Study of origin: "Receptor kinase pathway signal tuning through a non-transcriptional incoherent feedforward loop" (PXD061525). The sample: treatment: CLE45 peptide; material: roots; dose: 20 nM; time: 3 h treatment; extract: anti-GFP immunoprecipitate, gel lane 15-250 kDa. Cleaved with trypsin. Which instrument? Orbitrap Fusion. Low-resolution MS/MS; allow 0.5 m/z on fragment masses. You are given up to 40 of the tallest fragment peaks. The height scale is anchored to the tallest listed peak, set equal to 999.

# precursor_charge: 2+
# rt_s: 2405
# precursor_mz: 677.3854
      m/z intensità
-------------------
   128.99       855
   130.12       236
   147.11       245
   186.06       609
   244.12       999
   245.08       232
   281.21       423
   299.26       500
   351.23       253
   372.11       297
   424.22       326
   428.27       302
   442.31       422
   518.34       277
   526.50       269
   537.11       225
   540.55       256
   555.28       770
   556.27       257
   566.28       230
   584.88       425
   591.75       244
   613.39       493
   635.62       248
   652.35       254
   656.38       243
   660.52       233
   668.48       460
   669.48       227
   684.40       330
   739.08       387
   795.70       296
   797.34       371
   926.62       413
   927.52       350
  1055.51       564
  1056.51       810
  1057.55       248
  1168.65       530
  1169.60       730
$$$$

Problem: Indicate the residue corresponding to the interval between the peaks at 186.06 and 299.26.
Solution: The peaks are 113.20 apart, matching leucine or isoleucine (L/I) with residue mass 113.08.

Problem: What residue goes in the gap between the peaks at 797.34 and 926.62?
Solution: Gap: 129.28 | Match: glutamate (E) | Residue mass: 129.04

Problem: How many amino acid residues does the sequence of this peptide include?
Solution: 12 residues.

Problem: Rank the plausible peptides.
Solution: GKIEEIELPTPK
Estimated confidence: 99%

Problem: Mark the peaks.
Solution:
y2	244.12
y5	555.28
b2	186.06
y9	1055.51
y10	1168.65
b3	299.26
p-H2O++	668.48
y10++	584.88
b3-H2O	281.21
y4	442.31
y8	926.62
y7	797.34
y6	684.40
y4-H2O	424.22
b4	428.27
y5 isotope	556.27
b6-H2O	652.35
y1	147.11